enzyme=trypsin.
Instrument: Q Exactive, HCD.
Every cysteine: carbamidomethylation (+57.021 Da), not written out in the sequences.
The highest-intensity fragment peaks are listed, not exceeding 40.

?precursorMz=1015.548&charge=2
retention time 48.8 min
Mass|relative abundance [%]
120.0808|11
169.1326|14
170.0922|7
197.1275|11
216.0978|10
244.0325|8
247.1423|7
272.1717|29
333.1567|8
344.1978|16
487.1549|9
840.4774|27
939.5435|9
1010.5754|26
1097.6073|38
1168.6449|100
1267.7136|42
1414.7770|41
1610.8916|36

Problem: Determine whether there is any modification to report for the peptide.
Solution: No, none.

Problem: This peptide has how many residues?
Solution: 20 residues in total.

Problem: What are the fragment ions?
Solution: y2 272.1717, y8 840.4774, y9 939.5435, y10 1010.5754, y11 1097.6073, y12 1168.6449, y13 1267.7136, y14 1414.7770, y16 1610.8916, b3 333.1567, internal PV-CO 169.1326, internal PV 197.1275, internal QS 216.0978, internal VF 247.1423, internal PVF 344.1978, immonium F 120.0808

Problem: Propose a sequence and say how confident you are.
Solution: FGQSPVFVASAVLQNGGVPR (confidence 99%)

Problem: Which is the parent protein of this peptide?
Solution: Cellulose synthase A catalytic subunit 2 [UDP-forming] (CESA2, O48947), residues 726 to 745; it is shared, with other genes numbering 2.

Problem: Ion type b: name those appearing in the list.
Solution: b3.

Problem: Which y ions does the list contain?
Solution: y2, y8, y9, y10, y11, y12, y13, y14 and y16.

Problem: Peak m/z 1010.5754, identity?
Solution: The peak at m/z 1010.5754 belongs to y10, i.e. the last 10 residues (AVLQNGGVPR), charge 1+.